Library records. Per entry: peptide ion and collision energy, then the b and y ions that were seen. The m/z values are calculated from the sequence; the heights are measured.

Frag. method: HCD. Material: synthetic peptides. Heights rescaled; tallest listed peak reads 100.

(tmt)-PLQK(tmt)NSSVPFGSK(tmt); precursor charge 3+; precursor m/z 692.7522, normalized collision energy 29
(376.276, 5) [y1] (382.729, 18) [y5^2] (432.263, 2) [y6^2] (440.307, 3) [b2] (463.308, 6) [y2]
(520.329, 16) [y3] (563.853, 9) [b6^2] (568.366, 2) [b3] (607.369, 43) [b7^2] (656.903, 100) [b8^2]
(667.398, 8) [y4] (705.429, 2) [b9^2] (754.945, 2) [y10^2] (764.450, 68) [y5] (778.964, 5) [b10^2]
(818.975, 3) [y11^2] (863.519, 4) [y6] (875.517, 2) [y12^2] (950.551, 3) [y7] (1213.730, 1) [b7]
(1312.799, 3) [b8]

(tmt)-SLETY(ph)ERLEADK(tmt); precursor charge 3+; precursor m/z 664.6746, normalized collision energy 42
(246.155, 1) [y2^2] (317.202, 45) [b1] (376.276, 100) [y1] (430.286, 27) [b2] (480.787, 16) [y6^2]
(491.303, 22) [y2] (545.309, 2) [y7^2] (559.329, 35) [b3] (562.340, 46) [y3] (594.779, 7) [b7^2]
(660.377, 24) [b4] (691.382, 30) [y4] (715.842, 7) [b9^2] (717.347, 9) [y9^2] (751.360, 3) [b10^2]
(804.466, 17) [y5] (808.874, 12) [b11^2] (903.406, 9) [b5] (1032.449, 8) [b6]

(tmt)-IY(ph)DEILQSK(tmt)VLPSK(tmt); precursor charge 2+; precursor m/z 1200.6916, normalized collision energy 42
(343.254, 26) [b1] (376.276, 29) [y1] (463.308, 10) [y2] (560.361, 100) [y3] (586.284, 9) [b2]
(608.905, 2) [y7^2] (672.934, 2) [y8^2] (673.445, 33) [y4] (701.311, 44) [b3] (729.476, 3) [y9^2]
(772.513, 8) [y5] (814.939, 7) [b9^2] (830.353, 36) [b4] (864.473, 8) [b10^2] (921.015, 3) [b11^2]
(943.438, 19) [b5] (1056.522, 9) [b6] (1129.771, 3) [y6] (1184.580, 5) [b7] (1216.803, 4) [y7]
(1344.861, 1) [y8] (1457.946, 1) [y9]

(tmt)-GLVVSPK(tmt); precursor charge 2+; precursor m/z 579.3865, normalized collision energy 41
(287.192, 37) [b1] (376.276, 31) [y1] (400.276, 64) [b2] (473.328, 100) [y2] (499.344, 76) [b3]
(560.361, 51) [y3] (598.413, 52) [b4] (659.429, 27) [y4] (685.445, 39) [b5] (758.497, 13) [y5]
(871.581, 3) [y6]

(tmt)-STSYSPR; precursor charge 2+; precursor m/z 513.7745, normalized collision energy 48
(175.119, 100) [y1] (272.172, 33) [y2] (317.202, 25) [b1] (359.204, 20) [y3] (418.250, 26) [b2]
(505.282, 93) [b3] (668.345, 32) [b4] (755.377, 16) [b5]

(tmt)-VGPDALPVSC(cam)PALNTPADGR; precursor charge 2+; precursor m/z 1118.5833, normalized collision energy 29
(175.119, 5) [y1] (232.140, 94) [y2] (329.239, 43) [b1] (347.167, 5) [y3] (386.260, 19) [b2]
(515.257, 19) [y5] (598.340, 100) [b4] (616.305, 7) [y6] (669.377, 40) [b5] (727.856, 3) [y14^2]
(730.348, 7) [y7] (782.461, 79) [b6] (843.432, 5) [y8] (879.514, 3) [b7] (954.468, 3) [y19^2]
(978.582, 13) [b8] (1011.522, 19) [y10] (1065.614, 7) [b9] (1171.552, 7) [y11] (1225.645, 12) [b10]
(1258.584, 13) [y12] (1357.653, 2) [y13] (1393.735, 6) [b12] (1454.706, 74) [y14] (1506.819, 5) [b13]
(1567.790, 8) [y15] (1620.862, 5) [b14] (1638.827, 36) [y16] (1721.909, 5) [b15] (1753.854, 2) [y17]
(1850.906, 5) [y18] (1907.928, 14) [y19]